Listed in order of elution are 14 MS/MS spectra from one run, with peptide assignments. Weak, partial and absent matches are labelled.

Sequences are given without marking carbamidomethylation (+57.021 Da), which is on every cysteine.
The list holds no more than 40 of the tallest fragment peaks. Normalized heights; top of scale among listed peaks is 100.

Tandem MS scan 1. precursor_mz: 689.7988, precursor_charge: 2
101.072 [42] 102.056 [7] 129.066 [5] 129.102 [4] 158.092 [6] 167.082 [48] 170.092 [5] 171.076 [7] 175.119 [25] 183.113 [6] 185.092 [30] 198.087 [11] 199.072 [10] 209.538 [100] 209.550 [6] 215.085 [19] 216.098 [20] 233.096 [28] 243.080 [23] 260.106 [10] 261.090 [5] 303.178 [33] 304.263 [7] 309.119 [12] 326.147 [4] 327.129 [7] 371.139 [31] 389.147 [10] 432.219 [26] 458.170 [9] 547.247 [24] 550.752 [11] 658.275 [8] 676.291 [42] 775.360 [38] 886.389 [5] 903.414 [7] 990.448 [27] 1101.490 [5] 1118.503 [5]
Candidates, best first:
1. EMQSQVEDEQR, probability 99%
Calculated mass: 1377.5831 Da; Backbone bonds with an ion: 9 of 10
Peaks accounted for: 101.072 = imm. Q; 102.056 = a1; 158.092 = y1-NH3; 175.119 = y1; 198.087 = int. QS-H2O; 216.098 = int. QS; 233.096 = a2; 243.080 = b2-H2O; 260.106 = int. MQ; 261.090 = b2; 303.178 = y2; 371.139 = b3-H2O; 389.147 = b3; 432.219 = y3; 458.170 = b4-H2O; 547.247 = y4; 550.752 = y9-H2O(2+); 658.275 = y5-H2O; 676.291 = y5; 775.360 = y6; 886.389 = y7-NH3; 903.414 = y7; 990.448 = y8; 1101.490 = y9-NH3; 1118.503 = y9

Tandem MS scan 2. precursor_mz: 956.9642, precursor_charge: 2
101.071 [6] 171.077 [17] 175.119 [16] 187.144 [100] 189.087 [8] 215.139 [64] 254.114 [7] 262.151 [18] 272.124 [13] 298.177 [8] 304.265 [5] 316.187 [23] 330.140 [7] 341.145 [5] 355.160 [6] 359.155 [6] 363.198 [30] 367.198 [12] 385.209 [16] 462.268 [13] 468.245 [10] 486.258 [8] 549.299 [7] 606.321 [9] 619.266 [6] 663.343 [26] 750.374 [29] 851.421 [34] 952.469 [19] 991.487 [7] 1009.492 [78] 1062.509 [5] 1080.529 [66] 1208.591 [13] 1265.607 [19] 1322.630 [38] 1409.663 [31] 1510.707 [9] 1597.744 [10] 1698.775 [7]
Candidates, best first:
1. TITSTSGGQAGTTSGGSVTSR, probability 99%
Calculated mass: 1911.9134 Da; Backbone bonds with an ion: 19 of 20
Peaks accounted for: 101.071 = imm. Q; 171.077 = int. TS-H2O; 175.119 = y1; 187.144 = a2; 189.087 = int. TS; 215.139 = b2; 262.151 = y2; 298.177 = b3-H2O; 316.187 = b3; 330.140 = int. SGGQ; 363.198 = y3; 385.209 = b4-H2O; 462.268 = y4; 486.258 = b5-H2O; 549.299 = y5; 606.321 = y6; 663.343 = y7; 750.374 = y8; 851.421 = y9; 952.469 = y10; 991.487 = y11-H2O; 1009.492 = y11; 1062.509 = b12; 1080.529 = y12; 1208.591 = y13; 1265.607 = y14; 1322.630 = y15; 1409.663 = y16; 1510.707 = y17; 1597.744 = y18; 1698.775 = y19

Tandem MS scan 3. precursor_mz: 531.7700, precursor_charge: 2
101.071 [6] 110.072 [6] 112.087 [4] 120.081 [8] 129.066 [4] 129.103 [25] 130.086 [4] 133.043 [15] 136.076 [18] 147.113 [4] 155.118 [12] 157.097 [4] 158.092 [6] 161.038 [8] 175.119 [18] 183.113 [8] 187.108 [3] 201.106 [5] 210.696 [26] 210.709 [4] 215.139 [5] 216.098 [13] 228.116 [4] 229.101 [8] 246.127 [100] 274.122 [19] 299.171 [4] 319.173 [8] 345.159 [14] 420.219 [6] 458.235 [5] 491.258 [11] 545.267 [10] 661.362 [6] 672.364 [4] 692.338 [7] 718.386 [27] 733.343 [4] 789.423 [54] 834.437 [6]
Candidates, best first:
1. CLAGGLAASSR, probability 99%
Calculated mass: 1061.5288 Da; Backbone bonds with an ion: 6 of 10
Peaks accounted for: 101.071 = int. AG-CO; 112.087 = imm. R-NH3; 129.066 = int. AG; 133.043 = a1; 158.092 = y1-NH3; 175.119 = y1; 274.122 = b2; 299.171 = int. LAGG; 345.159 = b3; 420.219 = y4; 491.258 = y5; 661.362 = y7; 718.386 = y8; 789.423 = y9

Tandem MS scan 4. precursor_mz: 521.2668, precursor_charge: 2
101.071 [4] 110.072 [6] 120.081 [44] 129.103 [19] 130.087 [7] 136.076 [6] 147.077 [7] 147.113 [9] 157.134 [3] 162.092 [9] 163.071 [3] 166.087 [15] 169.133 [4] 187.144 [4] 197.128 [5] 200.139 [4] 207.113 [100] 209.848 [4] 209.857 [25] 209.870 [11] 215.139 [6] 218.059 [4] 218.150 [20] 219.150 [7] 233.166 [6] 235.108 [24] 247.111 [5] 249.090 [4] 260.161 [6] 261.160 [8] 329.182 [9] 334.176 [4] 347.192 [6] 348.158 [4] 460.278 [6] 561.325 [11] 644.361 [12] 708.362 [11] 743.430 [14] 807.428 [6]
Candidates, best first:
1. SFVM[+15.9949]TLEAK, probability 99%
Calculated mass: 1040.5212 Da; Backbone bonds with an ion: 7 of 8
Peaks accounted for: 120.081 = imm. F; 129.103 = y1-H2O; 130.087 = y1-NH3; 147.113 = y1; 187.144 = int. TL-CO; 197.128 = int. TL-H2O; 200.139 = y2-H2O; 207.113 = a2; 215.139 = int. TL; 218.150 = y2; 235.108 = b2; 247.111 = int. VM[+15.9949]; 249.090 = int. M[+15.9949]T; 329.182 = y3-H2O; 334.176 = b3; 347.192 = y3; 348.158 = int. VM[+15.9949]T; 460.278 = y4; 561.325 = y5; 644.361 = y6-CH4SO; 708.362 = y6; 743.430 = y7-CH4SO; 807.428 = y7

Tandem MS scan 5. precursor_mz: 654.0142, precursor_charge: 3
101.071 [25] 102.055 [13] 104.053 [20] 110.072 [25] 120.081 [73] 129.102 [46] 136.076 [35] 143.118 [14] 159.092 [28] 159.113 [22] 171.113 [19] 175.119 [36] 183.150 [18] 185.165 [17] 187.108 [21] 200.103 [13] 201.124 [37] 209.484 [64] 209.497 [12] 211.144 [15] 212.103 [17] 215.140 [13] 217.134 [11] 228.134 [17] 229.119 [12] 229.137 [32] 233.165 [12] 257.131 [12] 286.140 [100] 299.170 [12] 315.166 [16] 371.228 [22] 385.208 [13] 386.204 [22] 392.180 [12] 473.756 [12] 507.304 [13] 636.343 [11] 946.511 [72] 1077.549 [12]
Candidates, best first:
1. LGDIVSVQAMPNVEFGKR, probability 90%
Calculated mass: 1959.0248 Da; Backbone bonds with an ion: 7 of 17
Peaks accounted for: 101.071 = imm. Q; 102.055 = imm. E; 104.053 = imm. M; 120.081 = imm. F; 143.118 = a2; 171.113 = b2; 175.119 = y1; 286.140 = b3; 299.170 = int. VQA; 315.166 = int. SVQ; 385.208 = int. GDIV; 386.204 = int. SVQA; 473.756 = y8(2+); 507.304 = y4; 636.343 = y5; 946.511 = y8; 1077.549 = y9

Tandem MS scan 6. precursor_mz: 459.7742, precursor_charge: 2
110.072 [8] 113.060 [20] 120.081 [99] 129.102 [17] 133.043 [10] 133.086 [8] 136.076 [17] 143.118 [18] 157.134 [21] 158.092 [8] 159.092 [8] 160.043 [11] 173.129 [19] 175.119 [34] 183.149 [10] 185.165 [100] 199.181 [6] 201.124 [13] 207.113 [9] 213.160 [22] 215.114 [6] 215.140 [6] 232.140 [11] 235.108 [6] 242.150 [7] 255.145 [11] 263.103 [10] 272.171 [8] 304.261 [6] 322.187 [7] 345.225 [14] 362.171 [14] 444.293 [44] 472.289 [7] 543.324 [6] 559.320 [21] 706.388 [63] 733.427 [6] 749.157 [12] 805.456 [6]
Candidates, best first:
1. LVFDVIGR, probability 50%
2. IVFDVIGR, probability 50%
The sequence fits with Ile and with Leu.
Peaks accounted for, assuming the first: 120.081 = imm. F; 158.092 = y1-NH3; 175.119 = y1; 185.165 = a2; 213.160 = b2; 215.114 = y2-NH3; 232.140 = y2; 235.108 = int. FD-CO; 263.103 = int. FD; 345.225 = y3; 362.171 = int. VFD; 444.293 = y4; 559.320 = y5; 706.388 = y6; 805.456 = y7

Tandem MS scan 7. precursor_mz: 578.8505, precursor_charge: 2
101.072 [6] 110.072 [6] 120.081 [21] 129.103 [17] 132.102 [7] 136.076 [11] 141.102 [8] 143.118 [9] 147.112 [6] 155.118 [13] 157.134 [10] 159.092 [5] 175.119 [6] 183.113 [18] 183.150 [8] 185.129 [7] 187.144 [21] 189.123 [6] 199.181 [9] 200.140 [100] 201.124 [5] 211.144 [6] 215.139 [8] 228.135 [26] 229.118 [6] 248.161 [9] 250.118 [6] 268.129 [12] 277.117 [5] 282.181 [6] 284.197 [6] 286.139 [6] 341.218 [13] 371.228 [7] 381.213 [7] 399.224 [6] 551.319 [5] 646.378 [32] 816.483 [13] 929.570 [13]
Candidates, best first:
1. NLLGLPSTITK, probability 99%
Calculated mass: 1155.6863 Da; Backbone bonds with an ion: 5 of 10
Peaks accounted for: 129.103 = y1-H2O; 147.112 = y1; 183.150 = int. LP-CO; 187.144 = int. TI-CO; 200.140 = a2; 211.144 = int. LP; 215.139 = int. TI; 228.135 = b2; 248.161 = y2; 268.129 = int. PST-H2O; 284.197 = int. LLG; 286.139 = int. PST; 341.218 = b3; 371.228 = y7-H2O(2+); 381.213 = b4-NH3; 399.224 = int. LPST; 646.378 = y6; 816.483 = y8; 929.570 = y9

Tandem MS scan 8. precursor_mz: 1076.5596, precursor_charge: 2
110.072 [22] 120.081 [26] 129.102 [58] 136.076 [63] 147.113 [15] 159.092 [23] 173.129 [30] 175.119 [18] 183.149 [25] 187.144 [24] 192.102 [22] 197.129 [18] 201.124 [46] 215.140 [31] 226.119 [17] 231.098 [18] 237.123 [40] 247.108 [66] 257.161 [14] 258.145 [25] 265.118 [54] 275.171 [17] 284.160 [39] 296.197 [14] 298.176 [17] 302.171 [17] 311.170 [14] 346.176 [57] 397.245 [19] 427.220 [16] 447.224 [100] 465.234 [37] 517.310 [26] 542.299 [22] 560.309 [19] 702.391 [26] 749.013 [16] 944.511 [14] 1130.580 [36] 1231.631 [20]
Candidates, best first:
1. YTVTITELTGELENANKQK, probability 99%
Calculated mass: 2151.1059 Da; Backbone bonds with an ion: 9 of 18
Peaks accounted for: 129.102 = y1-H2O; 136.076 = imm. Y; 147.113 = y1; 173.129 = int. TV-CO; 187.144 = int. TI-CO; 197.129 = int. TI-H2O; 201.124 = int. TV; 215.140 = int. TI; 231.098 = int. TE; 237.123 = a2; 247.108 = b2-H2O; 257.161 = y2-H2O; 258.145 = y2-NH3; 265.118 = b2; 275.171 = y2; 284.160 = int. TVT-H2O; 302.171 = int. TVT; 346.176 = b3-H2O; 447.224 = b4-H2O; 465.234 = b4; 517.310 = y4; 560.309 = b5-H2O; 702.391 = y6; 944.511 = y8; 1130.580 = y10; 1231.631 = y11

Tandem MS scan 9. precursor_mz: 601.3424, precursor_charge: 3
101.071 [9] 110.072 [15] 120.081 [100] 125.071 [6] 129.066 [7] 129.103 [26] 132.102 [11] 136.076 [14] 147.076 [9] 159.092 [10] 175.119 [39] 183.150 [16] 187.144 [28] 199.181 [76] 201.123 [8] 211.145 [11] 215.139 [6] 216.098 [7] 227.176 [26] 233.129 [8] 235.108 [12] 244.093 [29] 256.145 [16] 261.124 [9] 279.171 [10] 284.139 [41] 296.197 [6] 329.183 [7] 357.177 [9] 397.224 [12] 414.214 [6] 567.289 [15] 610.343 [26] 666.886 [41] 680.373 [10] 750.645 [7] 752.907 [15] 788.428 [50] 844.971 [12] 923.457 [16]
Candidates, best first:
1. ILAGDLPYVTSEVLRR, probability 90%
Calculated mass: 1801.0098 Da; Backbone bonds with an ion: 6 of 15
Peaks accounted for: 136.076 = imm. Y; 175.119 = y1; 199.181 = a2; 227.176 = b2; 244.093 = int. AGD; 357.177 = int. LAGD; 610.343 = y10(2+); 666.886 = y11(2+); 752.907 = y13(2+); 788.428 = y14(2+); 844.971 = y15(2+)

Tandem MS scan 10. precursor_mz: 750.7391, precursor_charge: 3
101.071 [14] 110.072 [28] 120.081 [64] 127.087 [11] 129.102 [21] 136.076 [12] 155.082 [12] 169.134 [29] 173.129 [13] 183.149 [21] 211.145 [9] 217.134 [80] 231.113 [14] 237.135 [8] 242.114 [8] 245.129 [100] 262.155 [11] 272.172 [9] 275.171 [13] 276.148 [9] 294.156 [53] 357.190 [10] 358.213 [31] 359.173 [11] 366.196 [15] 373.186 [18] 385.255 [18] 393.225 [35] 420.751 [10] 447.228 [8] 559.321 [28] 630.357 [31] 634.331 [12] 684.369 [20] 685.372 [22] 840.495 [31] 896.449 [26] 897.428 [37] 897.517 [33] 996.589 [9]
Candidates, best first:
1. GVHVPGSPFQFTVGPLAGGGLGAK, probability 90%
Calculated mass: 2249.1957 Da; Backbone bonds with an ion: 10 of 23
Peaks accounted for: 101.071 = imm. Q; 110.072 = imm. H; 120.081 = imm. F; 127.087 = int. PG-CO; 129.102 = a2; 155.082 = int. PG; 183.149 = int. PL-CO; 211.145 = int. PL; 217.134 = int. PF-CO; 237.135 = int. VH; 242.114 = int. PGS; 245.129 = int. PF; 275.171 = y3; 276.148 = b3-H2O; 294.156 = b3; 357.190 = b8-H2O(2+); 366.196 = b8(2+); 373.186 = int. PFQ; 393.225 = b4; 420.751 = y10(2+); 559.321 = y7; 630.357 = y8; 634.331 = b7; 840.495 = y10; 897.517 = y11; 996.589 = y12

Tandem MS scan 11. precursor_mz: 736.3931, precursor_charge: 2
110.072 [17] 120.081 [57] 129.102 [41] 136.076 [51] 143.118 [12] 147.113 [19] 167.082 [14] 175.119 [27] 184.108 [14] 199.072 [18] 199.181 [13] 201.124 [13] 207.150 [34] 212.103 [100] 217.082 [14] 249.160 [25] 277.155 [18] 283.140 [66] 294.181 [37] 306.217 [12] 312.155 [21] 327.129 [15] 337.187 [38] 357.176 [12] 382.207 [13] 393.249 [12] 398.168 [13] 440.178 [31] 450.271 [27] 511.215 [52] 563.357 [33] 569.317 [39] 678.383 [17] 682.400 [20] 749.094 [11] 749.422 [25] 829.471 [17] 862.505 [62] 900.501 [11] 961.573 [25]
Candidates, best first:
1. [+42.0106]-ADPNAVLADIGVFK, probability 99%
Calculated mass: 1470.7718 Da; Backbone bonds with an ion: 10 of 13
Peaks accounted for: 120.081 = imm. F; 129.102 = y1-H2O; 147.113 = y1; 277.155 = y2-NH3; 283.140 = int. PNA; 294.181 = y2; 327.129 = int. DPN; 357.176 = int. ADIG; 382.207 = int. PNAV; 393.249 = y3; 398.168 = int. DPNA; 440.178 = b4; 450.271 = y4; 511.215 = b5; 563.357 = y5; 678.383 = y6; 749.422 = y7; 862.505 = y8; 961.573 = y9

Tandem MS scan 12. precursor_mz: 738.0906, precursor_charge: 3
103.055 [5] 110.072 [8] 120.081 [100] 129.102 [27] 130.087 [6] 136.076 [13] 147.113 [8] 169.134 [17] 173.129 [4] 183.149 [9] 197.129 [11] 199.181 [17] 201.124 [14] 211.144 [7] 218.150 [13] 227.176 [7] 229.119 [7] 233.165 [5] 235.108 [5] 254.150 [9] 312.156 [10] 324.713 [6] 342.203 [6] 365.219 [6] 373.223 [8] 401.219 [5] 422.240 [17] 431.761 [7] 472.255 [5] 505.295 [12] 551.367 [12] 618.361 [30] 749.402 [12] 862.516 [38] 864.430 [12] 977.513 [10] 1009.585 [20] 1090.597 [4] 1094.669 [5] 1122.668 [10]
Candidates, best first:
1. LARPLPVDFLLIDMPVGFAK, probability 99%
Calculated mass: 2211.2490 Da; Backbone bonds with an ion: 13 of 19
Peaks accounted for: 120.081 = imm. F; 129.102 = y1-H2O; 130.087 = y1-NH3; 147.113 = y1; 169.134 = int. PV-CO; 183.149 = int. PL-CO; 197.129 = int. PV; 199.181 = int. LL-CO; 201.124 = y2-NH3; 211.144 = int. PL; 218.150 = y2; 227.176 = int. LL; 229.119 = int. ID; 254.150 = int. PVG; 312.156 = int. PVD; 324.713 = b6(2+); 342.203 = int. LID; 365.219 = y3; 401.219 = int. PVGF; 422.240 = y4; 431.761 = b8(2+); 472.255 = int. PVGFA; 505.295 = b9(2+); 551.367 = b5; 618.361 = y6; 749.402 = y7; 862.516 = b8; 864.430 = y8; 977.513 = y9; 1009.585 = b9; 1090.597 = y10; 1094.669 = a10; 1122.668 = b10

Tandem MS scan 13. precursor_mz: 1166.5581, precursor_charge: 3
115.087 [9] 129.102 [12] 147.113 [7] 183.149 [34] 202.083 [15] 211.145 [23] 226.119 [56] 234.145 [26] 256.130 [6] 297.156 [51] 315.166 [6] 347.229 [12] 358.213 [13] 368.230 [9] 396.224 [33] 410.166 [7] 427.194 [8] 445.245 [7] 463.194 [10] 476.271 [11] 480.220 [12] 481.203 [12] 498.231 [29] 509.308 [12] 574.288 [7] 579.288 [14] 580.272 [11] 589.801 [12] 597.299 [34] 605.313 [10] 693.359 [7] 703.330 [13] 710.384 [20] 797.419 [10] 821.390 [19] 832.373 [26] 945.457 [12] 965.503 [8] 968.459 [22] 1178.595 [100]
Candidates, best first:
1. SNPQAVLSSVMETCLNSLDSSVPIFSEEEISK, probability 90%
Calculated mass: 3496.6589 Da; Backbone bonds with an ion: 14 of 31
Peaks accounted for: 129.102 = y1-H2O; 147.113 = y1; 183.149 = int. PI-CO; 202.083 = b2; 211.145 = int. PI; 226.119 = int. PQ; 234.145 = y2; 297.156 = int. PQA; 315.166 = int. LNS; 347.229 = y3; 358.213 = int. PIF; 396.224 = int. PQAV; 410.166 = b4-NH3; 427.194 = b4; 445.245 = int. PIFS; 476.271 = y4; 480.220 = b5-H2O; 481.203 = b5-NH3; 498.231 = b5; 509.308 = int. PQAVL; 574.288 = int. PIFSE; 579.288 = b6-H2O; 580.272 = b6-NH3; 589.801 = y10(2+); 597.299 = b6; 605.313 = y5; 693.359 = b7-NH3; 703.330 = int. PIFSEE; 710.384 = b7; 797.419 = b8; 821.390 = y7; 965.503 = b10-H2O; 968.459 = y8; 1178.595 = y10

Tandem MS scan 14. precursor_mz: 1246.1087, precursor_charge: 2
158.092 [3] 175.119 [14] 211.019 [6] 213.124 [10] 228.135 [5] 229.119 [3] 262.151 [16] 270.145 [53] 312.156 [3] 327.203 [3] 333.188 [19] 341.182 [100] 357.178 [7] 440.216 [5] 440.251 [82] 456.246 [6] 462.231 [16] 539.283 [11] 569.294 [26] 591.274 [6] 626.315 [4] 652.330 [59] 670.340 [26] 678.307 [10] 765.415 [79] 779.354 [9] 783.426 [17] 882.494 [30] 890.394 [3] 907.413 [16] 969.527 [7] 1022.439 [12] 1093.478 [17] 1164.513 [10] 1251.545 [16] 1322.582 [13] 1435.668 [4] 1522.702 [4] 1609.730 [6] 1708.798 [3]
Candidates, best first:
1. [+42.0106]-AVGAVETLVSSLASAADQTSEEASR, probability 99%
Calculated mass: 2490.2086 Da; Backbone bonds with an ion: 23 of 24
Peaks accounted for: 158.092 = y1-NH3; 175.119 = y1; 213.124 = b2; 228.135 = int. VGA; 229.119 = int. VE; 262.151 = y2; 270.145 = b3; 327.203 = int. VGAV; 333.188 = y3; 341.182 = b4; 357.178 = int. GAVE; 440.251 = b5; 462.231 = y4; 569.294 = b6; 591.274 = y5; 652.330 = b7-H2O; 670.340 = b7; 678.307 = y6; 765.415 = b8-H2O; 779.354 = y7; 783.426 = b8; 882.494 = b9; 890.394 = y8-NH3; 907.413 = y8; 969.527 = b10; 1022.439 = y9; 1093.478 = y10; 1164.513 = y11; 1251.545 = y12; 1322.582 = y13; 1435.668 = y14; 1522.702 = y15; 1609.730 = y16; 1708.798 = y17

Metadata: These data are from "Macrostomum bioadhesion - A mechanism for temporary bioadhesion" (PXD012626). Species of origin: Macrostomum lignano. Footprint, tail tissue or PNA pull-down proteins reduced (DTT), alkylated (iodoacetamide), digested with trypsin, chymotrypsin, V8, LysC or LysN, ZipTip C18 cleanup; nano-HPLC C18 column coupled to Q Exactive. The proteins had been digested by trypsin. Instrument: Q Exactive, HCD.